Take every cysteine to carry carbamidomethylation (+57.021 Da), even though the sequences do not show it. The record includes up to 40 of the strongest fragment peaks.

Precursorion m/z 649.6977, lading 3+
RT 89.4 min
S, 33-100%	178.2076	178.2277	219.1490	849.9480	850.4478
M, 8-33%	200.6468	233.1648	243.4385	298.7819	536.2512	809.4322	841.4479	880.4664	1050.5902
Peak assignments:
809.4322 y5
880.4664 y6
1050.5902 y8
ID: LPLTPVFEGLAFK(+114.04)CIK - 0.50; or LPLTPVFEGLAFKCIK(+114.04) - 0.10
The site of the modification is ambiguous.
Observed mass: 1946.071 Da

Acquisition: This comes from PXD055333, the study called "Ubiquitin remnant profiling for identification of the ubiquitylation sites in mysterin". organism=Homo sapiens. Sample details: strain: HEK293T; material: cells; extract: K-ε-GG ubiquitin remnant peptide enrichment. Cleaved with trypsin. MS/MS on Orbitrap Fusion Lumos, fragmentation by HCD.